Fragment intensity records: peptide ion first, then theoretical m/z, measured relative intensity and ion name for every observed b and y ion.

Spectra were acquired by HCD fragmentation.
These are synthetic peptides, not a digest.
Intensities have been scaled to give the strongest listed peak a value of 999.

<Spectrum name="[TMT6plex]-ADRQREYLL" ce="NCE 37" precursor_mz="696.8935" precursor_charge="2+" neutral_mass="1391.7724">
<mz>132.102 245.186 301.207 350.701 408.249 416.234 428.751 489.280 493.272 546.793 572.335 574.804 631.346 693.393 821.452 977.553</mz>
<intensity>86 114 86 29 86 970 485 771 371 57 114 314 999 114 143 285</intensity>
<assignment>"y1" "y2" "b1" "b4 2+" "y3" "b2" "b5 2+" "y7 2+" "b6 2+" "y8 2+" "b3" "b7 2+" "b8 2+" "y5" "y6" "y7"</assignment>
</Spectrum>

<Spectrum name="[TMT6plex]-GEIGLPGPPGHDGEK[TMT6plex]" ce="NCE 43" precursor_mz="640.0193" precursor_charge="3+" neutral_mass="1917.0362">
<mz>287.192 376.276 407.716 416.234 436.227 484.754 505.318 529.318 533.280 561.791 562.340 586.340 610.317 677.367 699.424 796.477 814.426 853.498 871.447 968.500 1065.553 1122.574</mz>
<intensity>50 170 90 350 40 110 40 190 150 20 450 999 10 270 579 50 70 260 90 170 20 20</intensity>
<assignment>"b1" "y1" "y5 2+" "b2" "y6 2+" "y7 2+" "y2" "b3" "y8 2+" "y9 2+" "y3" "b4" "y10 2+" "y4" "b5" "b6" "y5" "b7" "y6" "y7" "y8" "y9"</assignment>
</Spectrum>

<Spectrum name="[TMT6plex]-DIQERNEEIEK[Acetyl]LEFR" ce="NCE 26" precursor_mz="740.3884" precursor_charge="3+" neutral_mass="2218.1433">
<mz>175.119 322.187 345.197 436.245 451.230 493.267 557.788 586.340 622.309 715.382 734.420 743.373 752.891 828.426 863.462 884.968 937.984 949.489 976.546 1023.023 1105.589</mz>
<intensity>210 999 170 150 90 130 280 60 270 160 330 370 230 270 100 260 210 769 140 90 90</intensity>
<assignment>"y1" "y2" "b1" "b5 2+" "y3" "b6 2+" "b7 2+" "b3" "b8 2+" "b4" "y5" "b10 2+" "y11 2+" "b11 2+" "y6" "b12 2+" "y14 2+" "b13 2+" "y7" "b14 2+" "y8"</assignment>
</Spectrum>

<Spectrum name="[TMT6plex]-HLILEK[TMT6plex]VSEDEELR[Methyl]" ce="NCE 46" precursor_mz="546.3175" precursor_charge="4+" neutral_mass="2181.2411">
<mz>184.118 189.135 240.660 297.202 302.219 367.229 431.261 480.313 560.304 593.397 596.895 674.370 675.331 706.481 738.891 795.433 804.373 891.405 990.474</mz>
<intensity>60 260 40 30 200 999 60 669 130 160 30 30 70 10 30 30 30 60 20</intensity>
<assignment>"b1 2+" "y1" "b2 2+" "b3 2+" "y2" "b1" "y3" "b2" "y4" "b3" "b6 2+" "y9 2+" "y5" "b4" "y10 2+" "y11 2+" "y6" "y7" "y8"</assignment>
</Spectrum>

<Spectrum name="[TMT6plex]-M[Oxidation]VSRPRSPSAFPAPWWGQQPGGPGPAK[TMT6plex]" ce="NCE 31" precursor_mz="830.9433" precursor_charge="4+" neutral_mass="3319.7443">
<mz>272.686 301.197 349.724 376.276 378.234 406.745 447.313 455.271 519.301 543.963 544.366 576.314 601.387 638.340 698.440 700.366 704.880 719.374 731.395 755.461 762.060 804.746 812.483 815.440 837.097 846.446 856.104 875.111 907.462 909.536 926.469 957.006 982.499 1037.594 1050.046 1078.557 1142.586 1165.653 1175.103 1206.615 1222.674 1283.652 1312.163</mz>
<intensity>130 30 340 100 130 30 40 889 50 30 240 20 150 40 330 30 10 50 60 130 190 679 160 240 20 20 60 160 10 999 50 170 10 30 80 90 180 10 220 360 40 30 80</intensity>
<assignment>"y3 2+" "y4 2+" "y5 2+" "y1" "y6 2+" "y7 2+" "y2" "y8 2+" "y9 2+" "b13 3+" "y3" "b14 3+" "y4" "b15 3+" "y5" "b16 3+" "y12 2+" "b17 3+" "b11 2+" "y6" "b18 3+" "b19 3+" "y7" "b13 2+" "b20 3+" "y14 2+" "b21 3+" "b22 3+" "b23 3+" "y8" "b24 3+" "b15 2+" "b26 3+" "y9" "b16 2+" "b17 2+" "b18 2+" "y10" "y21 2+" "b19 2+" "y11" "b21 2+" "b22 2+"</assignment>
</Spectrum>

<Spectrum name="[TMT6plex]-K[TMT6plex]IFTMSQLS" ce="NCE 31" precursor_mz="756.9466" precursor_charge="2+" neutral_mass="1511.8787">
<mz>219.134 474.818 540.338 583.854 587.428 647.883 700.512 704.425 847.581 948.628 1079.669 1166.701 1294.759</mz>
<intensity>20 90 170 240 50 999 30 490 60 70 70 100 80</intensity>
<assignment>"y2" "b4 2+" "b5 2+" "b6 2+" "b1" "b7 2+" "b2" "b8 2+" "b3" "b4" "b5" "b6" "b7"</assignment>
</Spectrum>